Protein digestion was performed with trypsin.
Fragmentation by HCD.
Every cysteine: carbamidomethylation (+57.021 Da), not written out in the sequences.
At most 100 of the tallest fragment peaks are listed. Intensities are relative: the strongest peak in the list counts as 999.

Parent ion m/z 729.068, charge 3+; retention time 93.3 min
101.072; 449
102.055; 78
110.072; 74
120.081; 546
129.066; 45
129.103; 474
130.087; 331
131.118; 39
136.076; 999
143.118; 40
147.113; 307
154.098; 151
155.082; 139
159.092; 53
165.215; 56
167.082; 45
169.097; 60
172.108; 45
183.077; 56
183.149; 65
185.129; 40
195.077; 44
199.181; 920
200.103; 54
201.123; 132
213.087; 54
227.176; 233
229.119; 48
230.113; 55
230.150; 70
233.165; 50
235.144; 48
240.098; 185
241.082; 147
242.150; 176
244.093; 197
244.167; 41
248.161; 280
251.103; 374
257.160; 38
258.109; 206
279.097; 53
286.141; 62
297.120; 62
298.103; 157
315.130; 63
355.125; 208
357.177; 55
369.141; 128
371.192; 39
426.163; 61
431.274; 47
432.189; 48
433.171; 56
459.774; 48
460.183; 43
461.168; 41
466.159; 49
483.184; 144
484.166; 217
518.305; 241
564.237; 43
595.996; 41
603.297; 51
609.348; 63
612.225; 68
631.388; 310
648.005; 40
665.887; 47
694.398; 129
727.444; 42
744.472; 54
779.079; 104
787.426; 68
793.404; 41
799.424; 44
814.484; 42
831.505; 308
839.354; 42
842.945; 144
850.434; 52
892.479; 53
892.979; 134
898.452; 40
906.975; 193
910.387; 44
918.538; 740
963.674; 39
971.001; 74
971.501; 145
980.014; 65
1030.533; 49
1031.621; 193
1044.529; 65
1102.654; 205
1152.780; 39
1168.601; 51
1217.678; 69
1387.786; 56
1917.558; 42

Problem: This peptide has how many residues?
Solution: Residue count: 20.

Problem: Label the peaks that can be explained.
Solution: y1+ +K 147.113, y3+ +RQ 431.274, y4+ +S 518.305, y5+ +I 631.388, y6+ +I 744.472, y7+ +S 831.505, y8+ +S 918.538, y8++ 459.774, y9+ +L 1031.621, y10+ +A 1102.654, y11+ +D 1217.678, y11++ 609.348, y12++ +L 665.887, y13+ +G 1387.786, y13++ 694.398, y15++ +DA 787.426, y18++ +QEQ 980.014, b2+ +II 227.176, y1-H2O+ 129.103, y1-NH3+ 130.087, y2-H2O+ 257.160, y6-NH3+ 727.444, y7-NH3+ 814.484, y16-NH3++ 842.945, y17-H2O++ 906.975, y18-H2O++ 971.001, y18-NH3++ 971.501, a2+ 199.181, int AGL 242.150, int DAG 244.093, int GLD 286.141, int QDA 315.130, int DAGL 357.177, int IQE 371.192, immonium Q 101.072, immonium E 102.055

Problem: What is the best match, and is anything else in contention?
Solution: {"IIQEQDAGLDALSSIISRQK": "99%"}

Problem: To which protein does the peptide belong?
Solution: Syntaxin-8 (Stx8, O88983), residues 147 to 166.

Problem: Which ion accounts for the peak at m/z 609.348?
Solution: m/z 609.348, ion y11++, the last 11 residues (DALSSIISRQK), charge 2+.

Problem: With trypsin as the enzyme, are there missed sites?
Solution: 1 left uncut: after R18.

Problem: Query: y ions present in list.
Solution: y1, y3, y4, y5, y6, y7, y8, y9, y10, y11, y12, y13, y15 and y18.